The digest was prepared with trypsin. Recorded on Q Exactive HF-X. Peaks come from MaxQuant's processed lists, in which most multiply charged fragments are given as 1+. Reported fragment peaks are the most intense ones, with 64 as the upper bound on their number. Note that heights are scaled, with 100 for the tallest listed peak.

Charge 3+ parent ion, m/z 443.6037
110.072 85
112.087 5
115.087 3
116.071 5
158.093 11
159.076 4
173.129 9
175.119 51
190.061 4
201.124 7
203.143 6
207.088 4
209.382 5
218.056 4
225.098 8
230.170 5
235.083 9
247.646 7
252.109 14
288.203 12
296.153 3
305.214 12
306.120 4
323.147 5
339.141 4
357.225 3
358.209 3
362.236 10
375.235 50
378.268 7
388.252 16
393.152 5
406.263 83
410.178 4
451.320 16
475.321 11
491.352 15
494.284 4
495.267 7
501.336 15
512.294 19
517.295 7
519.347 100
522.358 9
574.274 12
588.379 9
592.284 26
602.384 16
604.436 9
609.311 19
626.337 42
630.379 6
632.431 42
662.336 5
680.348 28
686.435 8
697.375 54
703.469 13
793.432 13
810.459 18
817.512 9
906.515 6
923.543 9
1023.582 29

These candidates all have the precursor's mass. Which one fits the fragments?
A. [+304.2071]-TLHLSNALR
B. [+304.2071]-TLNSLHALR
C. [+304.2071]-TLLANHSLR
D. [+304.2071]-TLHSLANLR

It's C: [+304.2071]-TLLANHSLR. b and y ion matches: 6 for A, 6 for B, 13 for C and 6 for D.

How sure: 0.99
Labelled peaks: 519.35: b2 | 110.07: imm H | 406.26: b1 | 697.38: y6 | 175.12: y1 | 375.24: y3 | 632.43: b3 | 626.34: y5 | 680.35: y6-NH3 | 512.29: y4 | 609.31: y5-NH3 | 810.46: y7 | 491.35: a2 | 501.34: b2-H2O | 252.11: NH internal | 703.47: b4 | 793.43: y7-NH3 | 288.20: y2 | 305.21: tag ion | 158.09: y1-NH3 | 173.13: SL-CO internal | 923.54: y8 | 604.44: a3 | 817.51: b5 | 225.10: HS internal | 495.27: y4-NH3 | 247.65: y4-H2O++ | 378.27: a1 | 201.12: SL internal | 906.52: y8-NH3 | 112.09: imm R-NH3 | 323.15: ANH internal | 207.09: HS-H2O internal | 339.14: NHS internal | 494.28: y4-H2O | 410.18: ANHS internal | 358.21: y3-NH3 | 357.23: y3-H2O